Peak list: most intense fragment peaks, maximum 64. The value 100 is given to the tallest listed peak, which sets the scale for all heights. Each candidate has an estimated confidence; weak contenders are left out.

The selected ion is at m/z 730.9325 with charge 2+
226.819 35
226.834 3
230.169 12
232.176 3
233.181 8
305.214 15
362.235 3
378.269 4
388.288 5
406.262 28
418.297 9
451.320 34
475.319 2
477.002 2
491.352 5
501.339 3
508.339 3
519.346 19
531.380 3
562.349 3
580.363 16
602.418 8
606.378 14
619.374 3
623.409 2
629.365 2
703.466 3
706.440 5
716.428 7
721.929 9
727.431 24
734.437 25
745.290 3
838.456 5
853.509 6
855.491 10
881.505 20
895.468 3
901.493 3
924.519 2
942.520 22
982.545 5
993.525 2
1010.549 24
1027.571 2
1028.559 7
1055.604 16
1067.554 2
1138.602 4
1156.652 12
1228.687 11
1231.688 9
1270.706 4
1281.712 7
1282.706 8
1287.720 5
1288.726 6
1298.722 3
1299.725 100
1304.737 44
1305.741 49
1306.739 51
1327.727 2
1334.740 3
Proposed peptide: [+304.2071]-TLSQFEK[+304.2071]
Certainty: confident
Mods: a TMTpro tag on the N-terminus and a TMTpro tag on K7
Chemical formula: C54[13C]14H111N11[15N]4O19
Calculated mass: 1459.8532 Da
Share of listed intensity explained: 42%
Bonds covered: 6 of 6
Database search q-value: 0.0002
Protein: Transcriptional regulatory protein (Bd2590, Q6MK24)
Location: 200-206
Taxon: Bdellovibrio bacteriovorus
Neutral mass: 1459.850 Da
Peak assignments:
305.214: tag ion
378.269: a1
406.262: b1
451.320: y1
491.352: a2
501.339: b2-H2O
519.346: b2
562.349: y2-H2O
580.363: y2
606.378: b3
706.440: a4
716.428: b4-H2O
721.929: precursor-H2O++
727.431: y3
734.437: b4
838.456: y4-NH3
853.509: a5
855.491: y4
881.505: b5
924.519: y5-H2O
942.520: y5
993.525: b6-NH3
1010.549: b6
1055.604: y6

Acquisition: Sample: Bdellovibrio bacteriovorus HD100. The sample: strain: HD100 and K-12 MG1655; material: cell pellet; genotype: wild type; medium: Ca/HEPES buffer. Protein digestion was performed with trypsin. Recorded on Orbitrap Fusion Lumos.